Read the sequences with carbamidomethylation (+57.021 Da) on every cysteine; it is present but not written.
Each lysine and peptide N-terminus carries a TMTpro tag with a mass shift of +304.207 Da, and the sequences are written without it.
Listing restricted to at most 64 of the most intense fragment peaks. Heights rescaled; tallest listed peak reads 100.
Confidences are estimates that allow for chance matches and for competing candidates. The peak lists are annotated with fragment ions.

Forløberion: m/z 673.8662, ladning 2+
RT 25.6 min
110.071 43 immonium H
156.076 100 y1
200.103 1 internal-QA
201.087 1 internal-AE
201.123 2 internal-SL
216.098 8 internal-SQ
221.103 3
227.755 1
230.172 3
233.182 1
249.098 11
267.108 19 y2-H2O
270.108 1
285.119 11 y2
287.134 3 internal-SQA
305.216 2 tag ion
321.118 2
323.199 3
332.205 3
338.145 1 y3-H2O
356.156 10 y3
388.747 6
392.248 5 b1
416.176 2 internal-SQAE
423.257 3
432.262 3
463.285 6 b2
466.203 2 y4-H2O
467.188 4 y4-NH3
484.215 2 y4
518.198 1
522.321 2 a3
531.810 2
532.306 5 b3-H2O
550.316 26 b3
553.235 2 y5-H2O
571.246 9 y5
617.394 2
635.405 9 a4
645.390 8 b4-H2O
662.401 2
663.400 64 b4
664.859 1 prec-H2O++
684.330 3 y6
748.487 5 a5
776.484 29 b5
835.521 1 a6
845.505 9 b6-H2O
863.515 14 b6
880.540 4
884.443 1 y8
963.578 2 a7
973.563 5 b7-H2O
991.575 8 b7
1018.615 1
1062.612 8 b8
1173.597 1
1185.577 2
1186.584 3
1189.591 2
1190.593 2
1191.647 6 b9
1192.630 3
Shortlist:
1. SASLISQAEH (confidence 99%)
Mods: only the fixed ones
Molecular formula: C51[13C]7H96N14[15N]2O20
Cleavages seen: 9 of 9
Cleavage: one end was not made by the enzyme
Order taken from the database: none

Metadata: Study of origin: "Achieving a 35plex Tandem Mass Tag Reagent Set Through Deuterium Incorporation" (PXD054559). The sample comes from Homo sapiens. Recorded for this sample: material: cells. Proteins were cut into peptides with trypsin. Fragmentation type: HCD.